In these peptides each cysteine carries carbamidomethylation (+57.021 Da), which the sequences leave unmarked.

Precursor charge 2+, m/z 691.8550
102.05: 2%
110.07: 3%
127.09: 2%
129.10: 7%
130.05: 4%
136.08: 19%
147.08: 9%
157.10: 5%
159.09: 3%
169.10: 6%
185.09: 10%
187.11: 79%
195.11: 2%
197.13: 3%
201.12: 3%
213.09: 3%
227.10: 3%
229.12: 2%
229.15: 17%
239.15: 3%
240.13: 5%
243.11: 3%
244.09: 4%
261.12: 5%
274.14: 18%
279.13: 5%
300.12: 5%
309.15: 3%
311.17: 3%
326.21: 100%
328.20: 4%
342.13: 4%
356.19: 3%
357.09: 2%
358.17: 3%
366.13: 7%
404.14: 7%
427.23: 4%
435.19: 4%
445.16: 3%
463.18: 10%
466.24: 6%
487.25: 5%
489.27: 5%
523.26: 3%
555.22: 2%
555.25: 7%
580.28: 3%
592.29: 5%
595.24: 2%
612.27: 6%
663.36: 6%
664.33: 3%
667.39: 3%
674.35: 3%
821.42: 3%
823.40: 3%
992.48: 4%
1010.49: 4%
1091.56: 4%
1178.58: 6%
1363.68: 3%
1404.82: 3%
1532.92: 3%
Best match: GAGGLGAGGLGAGGGVSPA
Certainty: 0.90
Modified residues: none | Molecular formula: C57H95N19O21 | Theoretical neutral mass: 1381.6950 Da | Mass error: +0.3 ppm | Share of listed intensity explained: 31% | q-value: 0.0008 | Measured neutral mass: 1381.695 Da | Order not fixed by the main ion series: G1-G4, G6-G13, P18-A19
What each peak is: 169.10 [y2-18]; 187.11 [y2]; 243.11 [b4]; 274.14 [y3]; 328.20 [a5]; 356.19 [b5]; 466.24 [b7-18]; 487.25 [y6]; 523.26 [b8-18]; 580.28 [b9-18]; 821.42 [b12-18]; 992.48 [b15-18]; 1010.49 [b15]; 1091.56 [b16-18]; 1178.58 [b17-18]

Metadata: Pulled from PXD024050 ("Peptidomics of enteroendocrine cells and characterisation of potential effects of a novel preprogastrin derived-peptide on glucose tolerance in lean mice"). The biological source of the sample is Mus musculus. The peptides under study were measured in the absence of a protease digestion step. Data acquired on Q Exactive.